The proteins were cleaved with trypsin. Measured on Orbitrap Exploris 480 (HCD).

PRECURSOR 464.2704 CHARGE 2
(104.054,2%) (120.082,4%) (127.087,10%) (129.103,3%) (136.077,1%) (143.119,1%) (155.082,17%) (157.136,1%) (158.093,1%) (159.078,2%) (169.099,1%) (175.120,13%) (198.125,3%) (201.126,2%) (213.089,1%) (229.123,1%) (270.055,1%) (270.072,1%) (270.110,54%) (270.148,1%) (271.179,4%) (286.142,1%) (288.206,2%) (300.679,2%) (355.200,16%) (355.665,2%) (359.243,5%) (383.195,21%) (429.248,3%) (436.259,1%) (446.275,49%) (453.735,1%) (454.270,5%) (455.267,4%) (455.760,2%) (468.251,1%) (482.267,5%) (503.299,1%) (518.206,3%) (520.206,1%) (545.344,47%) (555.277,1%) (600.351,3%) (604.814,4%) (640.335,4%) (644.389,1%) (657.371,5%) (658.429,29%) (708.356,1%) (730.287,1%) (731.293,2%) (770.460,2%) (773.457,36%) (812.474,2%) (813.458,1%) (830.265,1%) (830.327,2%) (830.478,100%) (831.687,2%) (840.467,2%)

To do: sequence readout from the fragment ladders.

With m/z 464.2704 and charge 2+, the precursor has a neutral mass of 926.526 Da.

y series from the C-terminal end, starting value H2O + H+ (19.018):
y1 175.120: +156.102 = R
y2 288.206: +113.086 = L/I
y3 359.243: +71.037 = A
y4 446.275: +87.032 = S
y5 545.344: +99.069 = V
y6 658.429: +113.085 = L/I
y7 773.457: +115.028 = D
y8 830.478: +57.021 = G
MH+ minus the last y ion: 97.06 = P

Series: b; read from: N-terminus; start: a proton (1.007):
b2 155.082: +154.075 = a gap that fits G + P (order open)
b3 270.110: +115.028 = D
b4 383.195: +113.085 = L/I
b5 482.267: +99.072 = V
b7 640.335: +158.068 = a gap that fits A + S, or G + T (order open)
Whole peptide (MH+, less water) minus the last b ion: 269.19 = a gap that fits L/I + R (order open)

The sequence assigned to this spectrum is PGDLVSAIR, and its computed mass is 926.519 Da. Caveat: nothing in these steps tells L from I.

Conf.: high, 99%
Assignments: 175.120 y1; 288.206 y2; 359.243 y3; 446.275 y4; 545.344 y5; 658.429 y6; 773.457 y7; 830.478 y8; 155.082 b2; 270.110 b3; 383.195 b4; 482.267 b5; 640.335 b7; 158.093 y1-NH3; 271.179 y2-NH3; 429.248 y4-NH3; 812.474 y8-H2O; 813.458 y8-NH3; 127.087 a2; 355.200 a4; 454.270 a5; 455.267 precursor-H2O++; 455.760 precursor-NH3++; 159.078 internal-SA; 286.142 internal-GDL